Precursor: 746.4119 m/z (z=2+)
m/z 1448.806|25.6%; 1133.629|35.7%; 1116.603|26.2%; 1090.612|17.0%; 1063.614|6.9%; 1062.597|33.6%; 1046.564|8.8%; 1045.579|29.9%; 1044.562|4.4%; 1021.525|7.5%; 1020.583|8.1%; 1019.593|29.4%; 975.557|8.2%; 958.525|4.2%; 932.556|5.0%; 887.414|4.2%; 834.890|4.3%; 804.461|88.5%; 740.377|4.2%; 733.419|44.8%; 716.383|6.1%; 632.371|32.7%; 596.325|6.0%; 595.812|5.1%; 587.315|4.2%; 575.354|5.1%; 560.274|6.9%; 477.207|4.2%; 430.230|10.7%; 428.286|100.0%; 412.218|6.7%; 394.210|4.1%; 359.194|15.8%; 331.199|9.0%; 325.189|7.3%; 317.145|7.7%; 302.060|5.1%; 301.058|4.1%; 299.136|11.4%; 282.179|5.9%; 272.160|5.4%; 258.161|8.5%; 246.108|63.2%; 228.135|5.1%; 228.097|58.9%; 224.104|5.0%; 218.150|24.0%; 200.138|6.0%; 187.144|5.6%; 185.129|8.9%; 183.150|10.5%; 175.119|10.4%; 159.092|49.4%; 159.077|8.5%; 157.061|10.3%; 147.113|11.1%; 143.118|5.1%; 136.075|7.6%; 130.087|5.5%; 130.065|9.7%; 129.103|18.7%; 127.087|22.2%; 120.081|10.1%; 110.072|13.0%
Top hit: SSALASK[Carbamyl]ATGFPIAK
Confidence: 0.90
Calculated monoisotopic mass: 1490.8093 Da | Explained intensity: 66% | Bonds covered: 11 of 14 | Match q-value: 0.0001 | Protein: Carbamoyl phosphate synthase large chain (carB, P38100) | Protein positions: 307-321 | Protein's organism: Pseudomonas aeruginosa | Measured neutral mass: 1490.809 Da
Annotated peaks: 147.113 = y1, 218.150 = y2, 428.286 = y4, 575.354 = y5, 632.371 = y6, 733.419 = y7, 804.461 = y8, 975.557 = y9, 1062.597 = y10, 1133.629 = y11, 246.108 = b3, 359.194 = b4, 430.230 = b5, 129.103 = y1-H2O, 130.087 = y1-NH3, 200.138 = y2-H2O, 958.525 = y9-NH3, 1045.579 = y10-NH3, 1116.603 = y11-NH3, 157.061 = b2-H2O, 228.097 = b3-H2O, 412.218 = b5-H2O, 331.199 = a4, 159.077 = internal SA, 185.129 = internal AL, 272.160 = internal SAL, 282.179 = internal PIA, 120.081 = Imm-F

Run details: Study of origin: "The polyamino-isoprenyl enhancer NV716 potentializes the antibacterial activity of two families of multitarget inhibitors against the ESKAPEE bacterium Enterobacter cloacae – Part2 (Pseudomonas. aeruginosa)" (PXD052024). Source species: Pseudomonas aeruginosa BWHPSA046. For digestion, trypsin was used. Note that the instrument was Q Exactive Plus. Fragment peaks have been charge-reduced to 1+ wherever their charge could be determined.